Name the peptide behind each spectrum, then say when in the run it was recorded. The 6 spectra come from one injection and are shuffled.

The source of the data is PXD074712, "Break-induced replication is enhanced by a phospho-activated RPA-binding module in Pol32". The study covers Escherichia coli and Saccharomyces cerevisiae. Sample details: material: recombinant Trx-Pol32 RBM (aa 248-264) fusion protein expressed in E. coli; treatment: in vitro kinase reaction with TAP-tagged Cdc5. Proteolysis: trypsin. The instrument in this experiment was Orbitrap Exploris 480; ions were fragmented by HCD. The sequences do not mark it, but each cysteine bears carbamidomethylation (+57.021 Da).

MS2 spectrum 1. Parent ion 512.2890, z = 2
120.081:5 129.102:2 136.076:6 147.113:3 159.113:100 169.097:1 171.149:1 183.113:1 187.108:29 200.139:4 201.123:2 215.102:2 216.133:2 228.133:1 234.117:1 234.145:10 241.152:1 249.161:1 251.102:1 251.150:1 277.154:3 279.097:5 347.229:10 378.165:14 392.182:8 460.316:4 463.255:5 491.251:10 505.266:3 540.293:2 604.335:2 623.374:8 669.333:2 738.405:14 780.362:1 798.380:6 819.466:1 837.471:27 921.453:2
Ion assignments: 147.113 = y1 +K | 234.145 = y2 +S | 347.229 = y3 +I | 460.316 = y4 +L | 623.374 = y5 +Y | 738.405 = y6 +D | 837.471 = y7 +V | 187.108 = b2 +SV | 129.102 = y1-18 | 216.133 = y2-18 | 819.466 = y7-18 | 169.097 = b2-18 | 159.113 = a2 | 183.113 = int IS-18 | 201.123 = int IS | 215.102 = int VD | 249.161 = int YL-28 | 251.102 = int DY-28 | 277.154 = int YL | 279.097 = int DY | 378.165 = int VDY | 392.182 = int DYL | 491.251 = int VDYL | 505.266 = int DYLI | 136.076 = imm Y
Peptide: SVVDYLISK
Conf.: near certain
Close rivals: none in contention
Recorded at 40.0 min

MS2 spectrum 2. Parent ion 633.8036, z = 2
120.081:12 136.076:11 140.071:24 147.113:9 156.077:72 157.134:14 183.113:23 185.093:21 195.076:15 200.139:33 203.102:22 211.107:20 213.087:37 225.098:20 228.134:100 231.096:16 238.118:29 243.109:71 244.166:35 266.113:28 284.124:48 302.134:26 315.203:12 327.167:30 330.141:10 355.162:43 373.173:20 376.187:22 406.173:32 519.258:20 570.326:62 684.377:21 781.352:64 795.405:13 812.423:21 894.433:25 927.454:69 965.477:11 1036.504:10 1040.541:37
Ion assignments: 156.077 = y1 +H | 243.109 = y2 +S | 406.173 = y3 +Y | 519.258 = y4 +L | 781.352 = y6 +FD | 894.433 = y7 +I | 965.477 = y8 +A | 1036.504 = y9 +A | 231.096 = b2 +ET | 302.134 = b3 +A | 373.173 = b4 +A | 225.098 = y2-18 | 213.087 = b2-18 | 284.124 = b3-18 | 355.162 = b4-18 | 203.102 = a2 | 376.187 = int IFD | 120.081 = imm F | 136.076 = imm Y
Peptide: ETAAIFDLYSH
Conf.: near certain
Close rivals: none in contention
Recorded at 47.4 min

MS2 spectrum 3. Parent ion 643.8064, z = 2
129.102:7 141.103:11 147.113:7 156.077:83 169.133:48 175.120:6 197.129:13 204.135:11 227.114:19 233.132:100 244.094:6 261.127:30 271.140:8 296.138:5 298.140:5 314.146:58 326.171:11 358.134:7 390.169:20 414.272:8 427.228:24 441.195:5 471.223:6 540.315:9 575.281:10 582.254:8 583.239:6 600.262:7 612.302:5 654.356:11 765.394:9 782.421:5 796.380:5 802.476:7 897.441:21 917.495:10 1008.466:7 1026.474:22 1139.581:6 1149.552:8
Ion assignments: 156.077 = y1 +H | 227.114 = y2 +A | 314.146 = y3 +S | 427.228 = y4 +I | 540.315 = y5 +L | 654.356 = y6 +N | 782.421 = y7 +Q | 897.441 = y8 +D | 1026.474 = y9 +E | 1139.581 = y10 +L | 261.127 = b2 +M[Oxidation]L | 390.169 = b3 +E | 296.138 = y3-18 | 765.394 = y7-17 | 1008.466 = y9-18 | 197.129 = b2-64 | 326.171 = b3-64 | 441.195 = b4-64 | 796.380 = b7-64 | 233.132 = a2 | 244.094 = int DQ | 358.134 = int DQN | 471.223 = int DQNL
Peptide: M[Oxidation]LEDQNLISAH
Conf.: near certain
Close rivals: none in contention
Recorded at 30.2 min

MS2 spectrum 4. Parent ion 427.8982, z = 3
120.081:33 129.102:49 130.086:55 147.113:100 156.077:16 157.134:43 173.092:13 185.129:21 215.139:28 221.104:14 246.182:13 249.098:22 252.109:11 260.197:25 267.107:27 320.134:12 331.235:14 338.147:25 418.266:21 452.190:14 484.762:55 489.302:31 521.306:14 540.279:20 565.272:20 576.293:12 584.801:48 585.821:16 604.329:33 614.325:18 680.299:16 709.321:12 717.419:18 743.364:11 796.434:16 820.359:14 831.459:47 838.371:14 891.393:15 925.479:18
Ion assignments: 147.113 = y1 +K | 260.197 = y2 +I | 331.235 = y3 +A | 418.266 = y4 +S | 489.302 = y5 +A | 604.329 = y6 +D | 717.419 = y7 +L | 831.459 = y8 +N | 484.762 = y9^2+ +H | 584.801 = y11^2+ +AE | 185.129 = b2 +LA | 565.272 = b5 +EHN | 129.102 = y1-18 | 130.086 = y1-17 | 540.279 = y10-18^2+ | 576.293 = y11-17^2+ | 157.134 = a2 | 249.098 = int EH-18 | 252.109 = int HN | 267.107 = int EH | 320.134 = int AEH-18 | 338.147 = int AEH | 452.190 = int AEHN
Peptide: LAEHNLDASAIK
Conf.: near certain
Close rivals: none in contention
Recorded at 21.5 min

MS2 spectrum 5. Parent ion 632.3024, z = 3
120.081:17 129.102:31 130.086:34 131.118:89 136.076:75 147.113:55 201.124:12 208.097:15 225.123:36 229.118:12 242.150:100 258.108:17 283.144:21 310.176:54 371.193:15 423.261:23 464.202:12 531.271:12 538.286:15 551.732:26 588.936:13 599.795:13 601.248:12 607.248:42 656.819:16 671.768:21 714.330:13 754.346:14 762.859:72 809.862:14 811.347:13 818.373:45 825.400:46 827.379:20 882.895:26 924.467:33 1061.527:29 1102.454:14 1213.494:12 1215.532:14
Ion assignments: 147.113 = y1 +K | 310.176 = y2 +Y | 423.261 = y3 +L | 538.286 = y4 +D | 825.400 = y7 +SAE | 924.467 = y8 +V | 1061.527 = y9 +H | 531.271 = y9^2+ | 599.795 = y10^2+ +H | 656.819 = y11^2+ +N | 714.330 = y12^2+ +D | 762.859 = y13^2+ +P | 827.379 = y14^2+ +E | 242.150 = b2 +LQ | 371.193 = b3 +E | 129.102 = y1-18 | 130.086 = y1-17 | 754.346 = y13-17^2+ | 818.373 = y14-18^2+ | 882.895 = y15-17^2+ | 225.123 = b2-17 | 201.124 = int DL-28 | 229.118 = int DL | 258.108 = int QE | 601.248 = int PDNHH | 136.076 = imm Y
Peptide: LQEPDNHHVSAEDLYK
Conf.: near certain
Close rivals: none in contention
Recorded at 35.8 min

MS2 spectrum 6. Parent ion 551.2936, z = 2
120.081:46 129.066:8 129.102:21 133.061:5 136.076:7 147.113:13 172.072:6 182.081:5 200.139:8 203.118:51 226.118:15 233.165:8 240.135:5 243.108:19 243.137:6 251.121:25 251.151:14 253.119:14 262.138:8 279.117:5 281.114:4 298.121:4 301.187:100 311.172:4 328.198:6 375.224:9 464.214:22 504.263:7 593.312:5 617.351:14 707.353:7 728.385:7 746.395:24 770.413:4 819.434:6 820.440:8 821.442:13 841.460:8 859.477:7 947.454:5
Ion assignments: 147.113 = y1 +K | 262.138 = y2 +D | 375.224 = y3 +L | 504.263 = y4 +E | 617.351 = y5 +L | 746.395 = y6 +E | 859.477 = y7 +I | 129.066 = b2 +AG | 243.108 = b3 +N | 129.102 = y1-18 | 728.385 = y6-18 | 841.460 = y7-18
Peptide: AGNIELELDK
Conf.: near certain
Close rivals: none in contention
Recorded at 30.2 min